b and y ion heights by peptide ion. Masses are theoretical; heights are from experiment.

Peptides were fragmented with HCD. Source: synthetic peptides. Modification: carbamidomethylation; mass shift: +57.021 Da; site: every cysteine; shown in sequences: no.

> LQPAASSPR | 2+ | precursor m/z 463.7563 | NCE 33
175.119 5 y1
242.150 22 b2
272.172 1 y2
343.185 41 y7^2
446.236 5 y4
517.273 17 y5
588.310 16 y6
655.341 2 b7
685.363 100 y7

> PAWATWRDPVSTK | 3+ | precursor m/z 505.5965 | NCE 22
147.113 3 y1
169.097 23 b2
248.160 1 y2
335.193 2 y3
355.176 5 b3
426.214 2 b4
435.224 1 b7^2
492.738 20 b8^2
494.764 2 y8^2
527.261 2 b5
531.314 17 y5
545.288 7 y9^2
580.807 18 y10^2
590.799 2 b10^2
634.315 3 b11^2
673.846 100 y11^2
684.838 1 b12^2
709.365 51 y12^2

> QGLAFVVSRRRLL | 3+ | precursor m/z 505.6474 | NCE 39
132.102 100 y1
186.087 21 b2
245.186 10 y2
299.171 15 b3
401.287 10 y3
450.299 17 y7^2
499.833 39 y8^2
573.367 62 y9^2
608.885 83 y10^2
665.427 36 y11^2
693.938 46 y12^2
958.547 12 b9

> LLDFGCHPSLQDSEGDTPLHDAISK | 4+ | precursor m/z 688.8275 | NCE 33
147.113 37 y1
227.175 78 b2
234.145 100 y2
267.150 4 y5^2
335.680 10 y6^2
342.202 43 b3
347.229 13 y3
366.193 4 y10^3
392.222 6 y7^2
418.266 18 y4
440.748 68 y8^2
491.272 65 y9^2
533.293 29 y5
548.785 5 y10^2
577.296 23 y11^2
637.309 9 y18^3
670.352 41 y6
682.996 9 y19^3
685.333 10 y13^2
783.436 13 y7
804.369 13 y22^3
842.712 43 y23^3
843.382 43 b7
880.489 81 y8
955.461 31 y18^2
981.536 18 y9
1153.585 30 y11
1484.686 7 y14

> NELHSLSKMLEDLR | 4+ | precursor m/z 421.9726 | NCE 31
175.119 23 y1
244.093 2 b2
288.203 100 y2
323.182 2 y5^2
388.702 2 y6^2
403.230 45 y3
443.571 20 y11^3
452.750 5 y7^2
481.266 12 y12^3
496.266 19 y8^2
532.273 33 y4
552.808 3 y9^2
596.324 18 y10^2
645.357 33 y5
664.853 4 y11^2
776.397 25 y6
991.524 5 y8

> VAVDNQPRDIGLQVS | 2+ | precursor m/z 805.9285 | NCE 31
106.050 12 y1
171.113 78 b2
205.118 29 y2
270.181 15 b3
333.177 18 y3
385.208 19 b4
446.261 1 y4
498.249 13 b9^2
499.251 11 b5
503.282 2 y5
554.791 21 b10^2
583.302 36 b11^2
616.366 1 y6
627.310 27 b6
639.844 26 b12^2
703.873 45 b13^2
724.362 2 b7
731.393 2 y7
753.407 13 b14^2
887.495 4 y8
984.547 93 y9
995.490 30 b9
1108.575 43 b10
1112.606 8 y10
1165.596 40 b11
1226.649 17 y11
1278.680 100 b12
1341.676 25 y12
1406.739 43 b13
1440.744 7 y13
1511.781 1 y14

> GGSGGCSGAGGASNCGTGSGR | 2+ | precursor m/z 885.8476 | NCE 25
175.119 14 y1
232.140 34 y2
259.104 5 b4
319.172 23 y3
376.194 61 y4
476.156 20 b6
477.242 20 y5
534.263 52 y6
563.188 26 b7
620.209 8 b8
691.246 35 b9
694.294 46 y7
728.289 18 y16^2
748.268 10 b10
756.799 21 y17^2
785.310 38 y18^2
805.289 10 b11
808.337 57 y8
828.826 12 y19^2
857.337 4 y20^2
876.326 29 b12
895.369 73 y9
963.358 21 b13
966.406 20 y10
1023.427 32 y11
1077.401 17 b14
1080.449 100 y12
1151.486 24 y13
1208.507 75 y14
1237.432 15 b15
1295.539 38 y15
1395.501 12 b17
1539.555 8 b19
1596.576 4 b20

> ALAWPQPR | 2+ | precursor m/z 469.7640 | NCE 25
175.119 1 y1
185.128 26 b2
249.145 10 y4^2
256.166 19 b3
272.172 3 y2
342.185 10 y5^2
377.703 1 y6^2
400.230 1 y3
434.245 1 y7^2
442.245 6 b4
497.283 100 y4
667.356 1 b6
683.362 24 y5
754.399 47 y6
867.484 1 y7

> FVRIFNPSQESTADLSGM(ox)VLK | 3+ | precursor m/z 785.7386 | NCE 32
147.113 25 y1
260.197 13 y2
389.224 10 b6^2
403.245 8 b3
437.750 5 b7^2
481.266 6 b8^2
545.296 7 b9^2
563.322 19 y5
609.817 17 b10^2
650.354 29 y6
663.398 18 b5
763.438 20 y7
777.441 100 b6
878.465 31 y8
949.502 25 y9
961.525 24 b8
1089.584 11 b9
1137.582 14 y11
1218.627 12 b10
1266.625 9 y12
1394.683 6 y13

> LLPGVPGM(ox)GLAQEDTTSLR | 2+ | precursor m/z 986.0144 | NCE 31
175.119 4 y1
227.175 4 b2
375.235 2 y3
381.250 4 b4
476.283 2 y4
480.318 9 b5
577.330 9 y5
669.322 1 y12^2
692.357 4 y6
697.833 1 y13^2
746.359 100 y14^2
795.893 4 y15^2
821.400 6 y7
872.930 73 y17^2
929.472 2 y18^2
949.458 7 y8
1020.496 14 y9
1133.580 2 y10
1190.601 9 y11
1337.637 1 y12
1394.658 3 y13
1491.711 43 y14
1647.801 1 y16
1744.853 3 y17

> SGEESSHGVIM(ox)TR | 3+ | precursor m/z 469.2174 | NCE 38
145.061 66 b2
175.119 47 y1
212.105 9 y3^2
274.103 10 b3
276.167 20 y2
415.221 61 y7^2
423.202 16 y3
458.737 15 y8^2
502.253 26 y9^2
536.286 33 y4
566.774 16 y10^2
631.296 8 y11^2
635.354 22 y5
659.806 13 y12^2
692.376 100 y6
829.435 14 y7
916.467 6 y8

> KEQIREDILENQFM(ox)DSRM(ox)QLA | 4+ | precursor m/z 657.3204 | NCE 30
203.139 27 y2
258.145 6 b2
331.198 3 y3
361.187 3 y6^2
386.203 3 b3
418.894 3 b10^3
450.233 42 b7^2
456.909 7 b11^3
499.595 11 b12^3
506.775 60 b8^2
548.618 3 b13^3
563.317 78 b9^2
565.752 3 y9^2
627.838 100 b10^2
634.334 6 y5
655.389 3 b5
684.859 72 b11^2
717.016 8 b17^3
721.366 15 y6
748.889 98 b12^2
766.028 18 b18^3
808.714 6 b19^3
822.423 13 b13^2
836.393 27 y7
864.408 5 y14^2
899.458 9 b7
983.428 18 y8
1012.542 12 b8
1125.626 11 b9
1130.497 5 y9

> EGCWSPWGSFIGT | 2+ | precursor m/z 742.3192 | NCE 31
120.066 63 y1
177.087 84 y2
290.171 31 y3
347.102 100 b3
533.181 13 b4
620.213 40 b5
864.425 73 y8
903.345 19 b7
951.457 20 y9
960.367 15 b8
1047.399 42 b9
1194.467 35 b10